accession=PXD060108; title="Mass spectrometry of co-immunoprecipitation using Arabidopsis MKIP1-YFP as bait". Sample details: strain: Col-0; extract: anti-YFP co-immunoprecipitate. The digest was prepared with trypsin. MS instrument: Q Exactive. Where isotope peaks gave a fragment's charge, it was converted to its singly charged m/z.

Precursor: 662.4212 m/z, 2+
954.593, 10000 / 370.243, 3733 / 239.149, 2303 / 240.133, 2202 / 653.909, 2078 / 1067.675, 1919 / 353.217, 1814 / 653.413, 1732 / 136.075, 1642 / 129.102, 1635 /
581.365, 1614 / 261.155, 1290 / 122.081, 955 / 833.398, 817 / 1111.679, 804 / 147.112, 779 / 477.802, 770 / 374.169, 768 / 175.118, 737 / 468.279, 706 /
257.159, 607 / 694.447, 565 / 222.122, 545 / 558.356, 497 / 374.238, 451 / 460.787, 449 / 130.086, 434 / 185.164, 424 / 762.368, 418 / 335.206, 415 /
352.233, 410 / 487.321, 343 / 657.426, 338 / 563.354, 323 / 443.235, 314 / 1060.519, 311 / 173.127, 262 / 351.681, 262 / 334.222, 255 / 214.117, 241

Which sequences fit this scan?
QKIPSIVALINK (99%)

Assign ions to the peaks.
y1 147.11, y2 261.16, y3 374.24, y4 487.32, y5 558.36, y6 657.43, y9 954.59, y9²⁺ 477.80, y10 1067.68, b2 257.16, b3 370.24, y1-H2O 129.10, y1-NH3 130.09, b2-H2O 239.15, b2-NH3 240.13, b3-H2O 352.23, b3-NH3 353.22, precursor-H2O²⁺ 653.41, precursor-NH3²⁺ 653.91, int(PSIVA) 468.28, int(PSIVAL) 581.37

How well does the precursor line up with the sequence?
Calc. m/z 662.4216, error -0.5 ppm.

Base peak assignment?
The peak at m/z 954.593 is the ion y9, which here means the last 9 residues (PSIVALINK), charge 1+.

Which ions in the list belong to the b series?
b2 and b3.